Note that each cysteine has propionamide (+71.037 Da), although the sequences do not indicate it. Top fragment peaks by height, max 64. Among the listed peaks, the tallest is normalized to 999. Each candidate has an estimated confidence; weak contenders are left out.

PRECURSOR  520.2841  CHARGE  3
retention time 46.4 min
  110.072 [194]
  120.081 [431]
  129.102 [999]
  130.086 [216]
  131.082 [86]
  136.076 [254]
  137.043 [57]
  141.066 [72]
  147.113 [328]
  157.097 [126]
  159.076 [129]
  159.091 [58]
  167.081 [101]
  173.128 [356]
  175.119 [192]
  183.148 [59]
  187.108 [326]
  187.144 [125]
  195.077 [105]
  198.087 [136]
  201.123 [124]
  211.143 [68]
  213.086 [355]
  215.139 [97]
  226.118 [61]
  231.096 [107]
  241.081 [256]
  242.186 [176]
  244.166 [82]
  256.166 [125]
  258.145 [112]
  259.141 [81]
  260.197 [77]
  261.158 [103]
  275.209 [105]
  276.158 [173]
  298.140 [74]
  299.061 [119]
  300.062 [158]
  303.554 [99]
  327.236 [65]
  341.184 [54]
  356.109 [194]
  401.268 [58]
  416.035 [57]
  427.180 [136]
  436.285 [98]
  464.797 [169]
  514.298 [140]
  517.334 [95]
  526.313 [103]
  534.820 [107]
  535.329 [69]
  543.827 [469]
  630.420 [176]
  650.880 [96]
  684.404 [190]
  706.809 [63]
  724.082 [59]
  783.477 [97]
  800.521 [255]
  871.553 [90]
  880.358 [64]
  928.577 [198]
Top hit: EEDVGTGAGLLEIKK (0.99)
Modifications: none
Formula: C67H115N17O25
Calculated mass: 1557.8250 Da
Precursor mass error: +3.5 ppm
Cleavages seen: 9 of 14
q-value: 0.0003
Organism: Bos taurus
Order taken from the database: D3-V4, G5-T6, G9-L10, E12-I13
Fragment ions: 129.102 = y1-H2O, 130.086 = y1-NH3, 147.113 = y1, 231.096 = a2, 241.081 = b2-H2O, 258.145 = internal-VGT, 275.209 = y2, 356.109 = b3-H2O, 436.285 = y8++, 464.797 = y9++, 517.334 = y4, 534.820 = y11-H2O++, 543.827 = y11++, 630.420 = y5, 650.880 = y13++, 800.521 = y7, 871.553 = y8, 928.577 = y9

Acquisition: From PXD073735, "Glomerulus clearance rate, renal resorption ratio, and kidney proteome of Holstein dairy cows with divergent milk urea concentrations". The sample under study is from Bos taurus. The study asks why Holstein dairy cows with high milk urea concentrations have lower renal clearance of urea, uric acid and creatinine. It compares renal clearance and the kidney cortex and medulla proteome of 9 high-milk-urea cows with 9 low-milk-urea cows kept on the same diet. Experimental condition: strain: German Holstein; material: kidney cortex and medulla; medium: total mixed ration, 15% crude protein. Digest: trypsin. Run on Q Exactive HF.